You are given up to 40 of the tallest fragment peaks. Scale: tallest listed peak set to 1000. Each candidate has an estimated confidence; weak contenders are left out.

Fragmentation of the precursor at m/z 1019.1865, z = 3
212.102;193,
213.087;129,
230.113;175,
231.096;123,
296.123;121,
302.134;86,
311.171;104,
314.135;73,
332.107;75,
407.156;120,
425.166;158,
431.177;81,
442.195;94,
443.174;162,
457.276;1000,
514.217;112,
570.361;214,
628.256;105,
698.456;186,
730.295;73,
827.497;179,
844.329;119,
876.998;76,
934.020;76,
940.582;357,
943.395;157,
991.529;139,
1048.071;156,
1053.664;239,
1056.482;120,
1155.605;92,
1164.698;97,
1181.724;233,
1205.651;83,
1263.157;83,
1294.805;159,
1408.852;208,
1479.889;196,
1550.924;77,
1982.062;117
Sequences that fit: {"QTTEADTDVIDDSNAANLQILEKLPNVK": "99%"}
Formula: C129H215N35O50 | Theoretical neutral mass: 3054.5357 Da | Precursor error: +0.6 ppm | Explained intensity: 91% | Cleavages seen: 17 of 27 | Protein: Glucosyltransferase-I (gtfB, P08987) | Residues: 136-163 | Neutral mass: 3054.538 Da | Order not shown by the fragments: Q1-T2, T3-A5, T7-V9, D12-N14, P25-K28
Marked peaks:
212.102;193 [b(2)-H2O],
213.087;129 [b(2)-NH3],
230.113;175 [b(2)],
231.096;123 [int. TE],
296.123;121 [unknown],
302.134;86 [int. TEA],
311.171;104 [int. PNV],
314.135;73 [b(3)-NH3],
332.107;75 [int. DTD],
407.156;120 [unknown],
425.166;158 [unknown],
431.177;81 [int. DTDV],
442.195;94 [b(4)-H2O],
443.174;162 [b(4)-NH3],
457.276;1000 [y(4)],
514.217;112 [b(5)-NH3],
570.361;214 [y(5)],
628.256;105 [b(6)-H2O],
698.456;186 [y(6)],
730.295;73 [b(7)-NH3],
827.497;179 [y(7)],
844.329;119 [b(8)-H2O],
876.998;76 [unknown],
934.020;76 [y(17)++],
940.582;357 [y(8)],
943.395;157 [b(9)-H2O],
991.529;139 [y(18)++],
1048.071;156 [y(19)++],
1053.664;239 [y(9)],
1056.482;120 [b(10)-H2O],
1155.605;92 [unknown],
1164.698;97 [y(10)-NH3],
1181.724;233 [y(10)],
1205.651;83 [y(22)++],
1263.157;83 [y(23)++],
1294.805;159 [y(11)],
1408.852;208 [y(12)],
1479.889;196 [y(13)],
1550.924;77 [y(14)],
1982.062;117 [y(18)]

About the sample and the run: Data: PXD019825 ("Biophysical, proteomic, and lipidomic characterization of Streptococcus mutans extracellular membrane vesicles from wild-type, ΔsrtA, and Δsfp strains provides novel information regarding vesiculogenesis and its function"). Sample source (organism): Streptococcus mutans serotype C. The sample: material: cytoplasmic membrane; medium: Terleckyj defined medium; genotype: srtA deletion. The enzyme used for digestion was trypsin. Instrument used: Q Exactive HF.